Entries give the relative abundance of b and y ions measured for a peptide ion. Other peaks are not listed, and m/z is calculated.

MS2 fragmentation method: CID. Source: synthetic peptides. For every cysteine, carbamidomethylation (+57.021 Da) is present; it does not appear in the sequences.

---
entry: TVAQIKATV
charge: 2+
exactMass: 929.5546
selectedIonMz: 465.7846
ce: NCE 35
productMz: [201.123, 219.134, 272.160, 290.171, 330.208, 356.721, 365.727, 400.219, 407.245, 418.266, 513.303, 531.350, 641.398, 659.409, 712.435, 730.446, 813.483]
intensity: [360, 50, 160, 20, 10, 30, 160, 80, 140, 110, 100, 150, 30, 170, 110, 1000, 130]
annotation: ["b2", "y2", "b3", "y3", "y6^2", "b7^2", "y7^2", "b4", "b8^2", "y4", "b5", "y5", "b6", "y6", "b7", "y7", "b8"]

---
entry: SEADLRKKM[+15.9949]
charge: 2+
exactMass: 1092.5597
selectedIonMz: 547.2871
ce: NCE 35
productMz: [166.053, 217.082, 288.119, 294.148, 346.218, 400.717, 403.146, 422.243, 439.250, 464.764, 503.771, 578.344, 672.331, 691.428, 800.426, 806.455, 877.492, 928.521]
intensity: [90, 170, 50, 80, 320, 10, 150, 70, 680, 1000, 60, 60, 80, 230, 260, 70, 110, 270]
annotation: ["y1", "b2", "b3", "y2", "y5^2", "b7^2", "b4", "y3", "y7^2", "b8^2", "y8^2", "y4", "b6", "y5", "b7", "y6", "y7", "b8"]

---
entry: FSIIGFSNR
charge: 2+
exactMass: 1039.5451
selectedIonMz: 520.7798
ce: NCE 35
productMz: [235.108, 289.162, 348.192, 376.194, 403.730, 461.276, 523.262, 580.284, 665.366, 693.368, 752.398, 806.452, 893.484]
intensity: [70, 30, 150, 150, 120, 290, 30, 1000, 50, 510, 10, 170, 30]
annotation: ["b2", "y2", "b3", "y3", "y7^2", "b4", "y4", "y5", "b6", "y6", "b7", "y7", "y8"]

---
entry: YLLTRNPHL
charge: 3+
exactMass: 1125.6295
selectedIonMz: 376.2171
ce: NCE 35
productMz: [277.155, 369.206, 425.748, 482.290, 498.275]
intensity: [130, 50, 1000, 180, 40]
annotation: ["b2", "y6^2", "y7^2", "y8^2", "b8^2"]

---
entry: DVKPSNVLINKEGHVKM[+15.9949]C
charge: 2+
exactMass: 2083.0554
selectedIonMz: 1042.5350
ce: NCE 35
productMz: [326.084, 454.179, 553.247, 690.306, 722.376, 740.394, 747.328, 815.949, 822.913, 853.478, 871.440, 876.370, 879.997, 935.487, 953.514, 966.562, 985.022, 1004.465, 1080.605, 1118.508, 1208.700, 1231.592, 1337.742, 1344.676, 1394.764, 1443.745, 1531.823, 1630.891, 1741.872, 1758.986]
intensity: [26, 53, 53, 53, 26, 79, 158, 105, 53, 79, 816, 132, 263, 342, 526, 184, 1000, 132, 26, 290, 79, 132, 132, 158, 53, 26, 79, 184, 158, 53]
annotation: ["y2", "y3", "y4", "y5", "y12^2", "b7", "y6", "b15^2", "y14^2", "b8", "y15^2", "y7", "b16^2", "y16^2", "b17^2", "b9", "y17^2", "y8", "b10", "y9", "b11", "y10", "b12", "y11", "b13", "y12", "b14", "b15", "y15", "b16"]

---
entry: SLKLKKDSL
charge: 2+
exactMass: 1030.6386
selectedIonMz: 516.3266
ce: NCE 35
productMz: [201.123, 219.134, 329.218, 334.161, 349.750, 407.263, 416.269, 442.302, 450.779, 462.256, 472.811, 570.397, 590.351, 698.492, 703.435, 813.519, 831.530, 900.551]
intensity: [80, 80, 60, 10, 40, 410, 1000, 340, 480, 240, 110, 80, 350, 60, 560, 160, 280, 20]
annotation: ["b2", "y2", "b3", "y3", "b6^2", "b7^2", "y7^2", "b4", "b8^2", "y4", "y8^2", "b5", "y5", "b6", "y6", "b7", "y7", "b8"]

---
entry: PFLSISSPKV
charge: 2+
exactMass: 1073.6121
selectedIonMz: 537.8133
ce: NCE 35
productMz: [245.128, 246.181, 343.234, 358.213, 359.211, 415.753, 430.266, 445.245, 479.274, 517.298, 558.329, 630.382, 645.361, 717.414, 732.393, 829.445, 830.498, 957.540, 977.567]
intensity: [540, 100, 170, 240, 40, 10, 160, 150, 100, 310, 70, 190, 70, 700, 40, 30, 1000, 50, 180]
annotation: ["b2", "y2", "y3", "b3", "y7^2", "y8^2", "y4", "b4", "b9^2", "y5", "b5", "y6", "b6", "y7", "b7", "b8", "y8", "b9", "y9"]

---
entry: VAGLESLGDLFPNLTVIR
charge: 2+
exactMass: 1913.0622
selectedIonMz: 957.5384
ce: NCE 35
productMz: [288.203, 387.271, 470.261, 488.319, 557.293, 601.403, 622.854, 670.377, 679.396, 715.446, 722.912, 727.398, 812.499, 842.425, 843.975, 872.486, 908.004, 1072.651, 1102.578, 1187.678, 1199.631, 1244.700, 1313.674, 1357.784, 1426.758, 1444.816, 1527.805, 1573.858, 1626.874, 1739.958]
intensity: [20, 30, 30, 80, 10, 30, 10, 70, 10, 40, 30, 60, 1000, 110, 60, 30, 10, 100, 360, 120, 20, 340, 20, 30, 70, 60, 20, 10, 20, 30]
annotation: ["y2", "y3", "b5", "y4", "b6", "y5", "y11^2", "b7", "y12^2", "y6", "y13^2", "b8", "y7", "b9", "y15^2", "y16^2", "y17^2", "y9", "b11", "y10", "b12", "y11", "b13", "y12", "b14", "y13", "b15", "y14", "b16", "b17"]

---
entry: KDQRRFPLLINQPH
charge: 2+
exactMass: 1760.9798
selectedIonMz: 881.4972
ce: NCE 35
productMz: [495.231, 528.289, 608.315, 634.385, 684.390, 691.407, 695.907, 721.399, 755.436, 759.936, 803.962, 817.450, 831.458, 931.536, 1078.604, 1234.705, 1267.763, 1381.806, 1606.918]
intensity: [20, 10, 20, 40, 20, 410, 20, 20, 100, 1000, 90, 60, 20, 40, 30, 30, 10, 10, 10]
annotation: ["y4", "b4", "y5", "b10^2", "b5", "b11^2", "y11^2", "y6", "b12^2", "y12^2", "b13^2", "y13^2", "b6", "y8", "y9", "y10", "b10", "b11", "b13"]

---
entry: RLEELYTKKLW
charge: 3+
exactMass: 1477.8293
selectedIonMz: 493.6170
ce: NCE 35
productMz: [205.097, 264.642, 270.192, 287.689, 318.181, 338.213, 399.235, 419.745, 446.276, 453.240, 476.287, 517.287, 528.278, 540.808, 574.371, 581.335, 605.329, 637.877, 641.362, 661.871, 675.419, 804.425, 838.482, 905.473, 1033.568]
intensity: [300, 20, 40, 20, 90, 190, 150, 410, 250, 90, 1000, 10, 950, 50, 240, 300, 20, 560, 810, 40, 550, 200, 150, 50, 70]
annotation: ["y1", "b4^2", "b2", "y4^2", "y2", "y5^2", "b3", "y6^2", "y3", "b7^2", "y7^2", "b8^2", "b4", "y8^2", "y4", "b9^2", "y9^2", "b10^2", "b5", "y10^2", "y5", "b6", "y6", "b7", "b8"]